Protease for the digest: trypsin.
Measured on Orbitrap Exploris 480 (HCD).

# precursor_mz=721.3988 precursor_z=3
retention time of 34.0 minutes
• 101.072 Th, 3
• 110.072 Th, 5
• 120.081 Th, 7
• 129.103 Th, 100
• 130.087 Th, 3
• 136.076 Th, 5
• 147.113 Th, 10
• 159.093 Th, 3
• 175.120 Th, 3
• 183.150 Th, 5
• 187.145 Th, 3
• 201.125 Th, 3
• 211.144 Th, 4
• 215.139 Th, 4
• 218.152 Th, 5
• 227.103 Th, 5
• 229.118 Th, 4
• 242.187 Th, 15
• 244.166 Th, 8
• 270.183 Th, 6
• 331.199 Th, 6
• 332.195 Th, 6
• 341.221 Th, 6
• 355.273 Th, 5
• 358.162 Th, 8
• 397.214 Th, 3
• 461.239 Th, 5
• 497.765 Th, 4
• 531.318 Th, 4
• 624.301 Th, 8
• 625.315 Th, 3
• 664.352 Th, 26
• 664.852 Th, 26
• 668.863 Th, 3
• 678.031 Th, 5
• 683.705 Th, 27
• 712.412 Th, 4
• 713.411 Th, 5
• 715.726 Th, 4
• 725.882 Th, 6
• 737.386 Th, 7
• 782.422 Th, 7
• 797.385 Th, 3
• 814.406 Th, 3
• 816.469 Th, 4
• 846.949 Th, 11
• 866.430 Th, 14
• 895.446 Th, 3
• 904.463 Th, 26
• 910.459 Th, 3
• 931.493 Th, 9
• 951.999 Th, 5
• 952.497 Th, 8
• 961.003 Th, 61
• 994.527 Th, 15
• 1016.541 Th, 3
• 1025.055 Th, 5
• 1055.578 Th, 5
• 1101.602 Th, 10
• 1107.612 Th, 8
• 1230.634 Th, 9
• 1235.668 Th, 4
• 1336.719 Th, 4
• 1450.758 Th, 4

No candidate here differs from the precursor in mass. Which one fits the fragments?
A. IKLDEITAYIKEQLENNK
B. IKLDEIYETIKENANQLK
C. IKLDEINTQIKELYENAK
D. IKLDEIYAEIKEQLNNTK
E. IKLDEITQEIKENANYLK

Answer: C

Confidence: very strong
Marked peaks: 129.103 is y1-18, 961.003 is y16^2, 683.705 is y17^3, 904.463 is y15^2, 242.187 is b2, 994.527 is y8, 866.430 is y7, 846.949 is y14^2, 147.113 is y1, 358.162 is int(LDE), 624.301 is y5, 952.497 is y16-17^2, 1107.612 is y9, 737.386 is y6, 782.422 is y13^2, 725.882 is y12^2, 332.195 is y3, 355.273 is b3, 1055.578 is b9, 1025.055 is y17^2, 461.239 is y4, 136.076 is immonium Y, 951.999 is y16-18^2, 713.411 is b12^2, 218.152 is y2, 229.118 is int(LD), 715.726 is prec-17^3, 1450.758 is y12, 1336.719 is y11, 497.765 is y8^2, 1235.668 is y10, 130.087 is y1-17, 101.072 is immonium Q, 201.125 is y2-17, 895.446 is y15-18^2, 668.863 is y11^2, 1016.541 is y17-17^2